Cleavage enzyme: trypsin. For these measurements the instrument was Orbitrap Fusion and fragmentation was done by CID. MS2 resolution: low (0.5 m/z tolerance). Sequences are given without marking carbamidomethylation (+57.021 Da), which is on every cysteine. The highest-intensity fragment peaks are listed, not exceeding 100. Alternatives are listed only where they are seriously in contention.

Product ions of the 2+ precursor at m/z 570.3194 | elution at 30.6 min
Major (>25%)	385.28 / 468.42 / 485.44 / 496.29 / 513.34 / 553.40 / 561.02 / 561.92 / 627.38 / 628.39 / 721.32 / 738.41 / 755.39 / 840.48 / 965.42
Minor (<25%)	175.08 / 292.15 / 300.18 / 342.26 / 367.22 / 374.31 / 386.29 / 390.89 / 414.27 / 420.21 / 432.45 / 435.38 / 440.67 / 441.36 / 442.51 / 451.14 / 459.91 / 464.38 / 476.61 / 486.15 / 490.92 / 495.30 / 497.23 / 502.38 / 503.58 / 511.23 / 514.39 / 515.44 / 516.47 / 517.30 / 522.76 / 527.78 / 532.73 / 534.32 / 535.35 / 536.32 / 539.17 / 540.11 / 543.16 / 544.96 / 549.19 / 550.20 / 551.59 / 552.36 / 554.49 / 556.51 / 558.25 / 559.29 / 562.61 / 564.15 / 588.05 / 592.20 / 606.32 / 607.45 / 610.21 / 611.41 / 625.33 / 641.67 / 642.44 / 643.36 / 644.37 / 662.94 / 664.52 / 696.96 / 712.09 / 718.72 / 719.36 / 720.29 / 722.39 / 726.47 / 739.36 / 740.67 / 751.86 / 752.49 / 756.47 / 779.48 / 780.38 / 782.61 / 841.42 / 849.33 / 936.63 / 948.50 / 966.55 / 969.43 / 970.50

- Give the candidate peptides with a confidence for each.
  AVENVNQPIR
ID confidence: 99%
Runners-up: -

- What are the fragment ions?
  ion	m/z
y1	175.08
y3	385.28
y5	627.38
y6	726.47
y7	840.48
y8	969.43
y8²⁺	485.44
b3	300.18
b4	414.27
b7	755.39
b9	965.42
y3-H2O	367.22
b7-NH3	738.41
b9-NH3	948.50
b5-NH3 or y4-NH3	496.29
y4 or b5	513.34
prec-H2O²⁺	561.02
y3 13C	386.29
y5 13C	628.39
b7-NH3 13C	739.36
b7 13C	756.47
y7 13C	841.42
b9 13C	966.55

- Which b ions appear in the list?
  b3, b4, b7 and b9.